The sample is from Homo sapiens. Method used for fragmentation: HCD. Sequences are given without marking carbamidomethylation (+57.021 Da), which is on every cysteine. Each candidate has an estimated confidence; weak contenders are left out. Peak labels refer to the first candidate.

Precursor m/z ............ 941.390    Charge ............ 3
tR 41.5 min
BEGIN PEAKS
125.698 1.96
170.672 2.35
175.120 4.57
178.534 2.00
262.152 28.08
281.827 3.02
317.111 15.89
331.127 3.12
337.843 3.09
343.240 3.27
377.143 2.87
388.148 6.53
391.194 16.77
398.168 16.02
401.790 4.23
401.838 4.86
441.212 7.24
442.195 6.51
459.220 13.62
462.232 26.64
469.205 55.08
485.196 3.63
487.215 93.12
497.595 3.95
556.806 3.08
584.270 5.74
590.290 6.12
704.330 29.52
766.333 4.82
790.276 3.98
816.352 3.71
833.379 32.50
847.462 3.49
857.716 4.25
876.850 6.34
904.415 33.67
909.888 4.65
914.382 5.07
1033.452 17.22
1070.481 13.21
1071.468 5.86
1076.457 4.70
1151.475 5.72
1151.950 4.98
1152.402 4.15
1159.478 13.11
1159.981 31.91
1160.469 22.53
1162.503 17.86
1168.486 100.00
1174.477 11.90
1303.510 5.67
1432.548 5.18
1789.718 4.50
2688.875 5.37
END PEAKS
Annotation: y1 +R = 175.120, y2 +S = 262.152, y3 +E = 391.194, y4 +A = 462.232, y5 +Q = 590.290, y6 +N = 704.330, y7 +E = 833.379, y8 +A = 904.415, y9 +E = 1033.452, y10 +E = 1162.503, y15^2 = 876.850, y21^2 = 1168.486, b4 = 317.111, b5 +A = 388.148, b6 +V = 487.215, b7 +P = 584.270, b12 = 1070.481, b18 = 1789.718, y7-NH3 = 816.352, y21-H2O^2 = 1159.478, y21-NH3^2 = 1159.981, b6-H2O = 469.205, a6 = 459.220, SEN internal = 331.127
Best candidate: GSGDAVPSGNEVSENMEEEAENQAESR (0.99)
Elemental formula: C109H172N34O52S; Calculated monoisotopic mass: 2821.1581 Da; Cleavages seen: 15 of 26; Protein: Nuclear autoantigenic sperm protein (NASP, P49321); Protein positions: 744-770; Precursor neutral mass: 2821.148 Da; Order not fixed by the main ion series: G1-D4, S8-V12, S13-E17